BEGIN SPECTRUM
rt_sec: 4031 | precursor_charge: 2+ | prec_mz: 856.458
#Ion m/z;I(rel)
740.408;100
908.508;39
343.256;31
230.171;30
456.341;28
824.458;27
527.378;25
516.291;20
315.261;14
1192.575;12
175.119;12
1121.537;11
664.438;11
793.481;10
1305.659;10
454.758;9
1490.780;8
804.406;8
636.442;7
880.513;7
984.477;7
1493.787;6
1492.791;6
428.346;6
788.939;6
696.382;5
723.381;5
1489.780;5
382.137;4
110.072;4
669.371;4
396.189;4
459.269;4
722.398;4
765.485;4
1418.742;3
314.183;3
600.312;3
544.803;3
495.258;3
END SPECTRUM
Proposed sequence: [TMT6plex]-LLAHEDPTM[Oxidation]NVAR (confidence 0.90) or [TMT6plex]-LLAHEDP[Oxidation]TMNVAR (confidence 0.05)
Modified residues: a TMT 6/10/11-plex tag on the N-terminus and oxidation on M9; Elemental formula: C70[13C]4H123N20[15N]O23S; Calculated mass: 1710.8926 Da; Intensity explained: 83%; Cleavages seen: 8 of 12; Source protein: 4-phytase (Dhaf_0453, B8G1Z7); Position in protein: 440-452; Species: Desulfitobacterium hafniense; Precursor neutral mass: 1710.901 Da; Peptide ends: one end was not made by the enzyme
Interpreted peaks, taking the likeliest candidate: {"175.119": "y1 +R", "459.269": "y4 +NVA", "804.406": "y7 +PTM[Oxidation]", "343.256": "b1 +[TMT6plex]-L", "456.341": "b2 +L", "527.378": "b3 +A", "664.438": "b4 +H", "793.481": "b5 +E", "908.508": "b6 +D", "454.758": "b6++", "740.408": "y7-CH4SO", "984.477": "y9-CH4SO", "1121.537": "y10-CH4SO", "1192.575": "y11-CH4SO", "1305.659": "y12-CH4SO", "544.803": "b8-H2O++", "315.261": "a1", "428.346": "a2", "636.442": "a4", "765.485": "a5", "880.513": "a6", "824.458": "precursor-CH4SO++", "382.137": "internal HED", "110.072": "imm H", "230.171": "intact tag"}

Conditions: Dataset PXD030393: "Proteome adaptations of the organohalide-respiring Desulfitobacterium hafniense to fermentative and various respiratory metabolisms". organism=Desulfitobacterium hafniense DCB-2. Recorded for this sample: strain: DCB-2; material: cells; extract: OFF-Gel peptide fraction; fraction: 05. The digestion used trypsin. Acquisition: HCD on Orbitrap Fusion Lumos.